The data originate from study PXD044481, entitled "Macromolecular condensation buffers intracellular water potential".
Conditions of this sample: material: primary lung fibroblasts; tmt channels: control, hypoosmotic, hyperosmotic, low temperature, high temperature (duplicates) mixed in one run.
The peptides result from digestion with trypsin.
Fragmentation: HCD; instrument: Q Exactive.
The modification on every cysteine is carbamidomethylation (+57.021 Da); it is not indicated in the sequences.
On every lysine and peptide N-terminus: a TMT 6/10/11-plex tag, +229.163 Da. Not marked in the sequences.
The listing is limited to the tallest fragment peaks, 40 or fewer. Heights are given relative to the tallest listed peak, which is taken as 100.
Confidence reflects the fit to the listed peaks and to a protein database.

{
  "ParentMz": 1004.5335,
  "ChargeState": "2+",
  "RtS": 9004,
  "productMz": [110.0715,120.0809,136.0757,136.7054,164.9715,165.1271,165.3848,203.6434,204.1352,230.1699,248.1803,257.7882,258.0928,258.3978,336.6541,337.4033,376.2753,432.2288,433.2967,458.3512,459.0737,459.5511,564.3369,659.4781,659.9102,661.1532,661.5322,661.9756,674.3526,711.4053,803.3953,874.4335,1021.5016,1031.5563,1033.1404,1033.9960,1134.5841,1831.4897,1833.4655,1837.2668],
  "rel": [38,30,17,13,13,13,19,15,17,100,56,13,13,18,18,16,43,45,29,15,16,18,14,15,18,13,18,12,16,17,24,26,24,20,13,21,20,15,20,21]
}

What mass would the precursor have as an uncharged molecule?
Evaluating 2 × (m/z − 1.00728) gives 2007.052 Da.

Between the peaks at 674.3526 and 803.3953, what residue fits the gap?
The interval measures 129.0427 and matches glutamate (E), residue mass 129.0426.

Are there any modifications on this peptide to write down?
No reportable modification.

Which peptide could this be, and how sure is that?
1) SDLEEAFLYFMGK | 0.90

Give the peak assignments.
120.0809 -> Imm-F, 136.0757 -> Imm-Y, 230.1699 -> tag ion, 376.2753 -> y1, 432.2288 -> b2, 433.2967 -> y2, 564.3369 -> y3, 674.3526 -> b4, 711.4053 -> y4, 803.3953 -> b5, 874.4335 -> b6, 1021.5016 -> b7, 1134.5841 -> b8

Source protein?
ADP-dependent glucokinase (Adpgk, Q8VDL4), residues 113 to 125.

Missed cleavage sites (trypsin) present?
None.

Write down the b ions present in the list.
b2, b4, b5, b6, b7 and b8.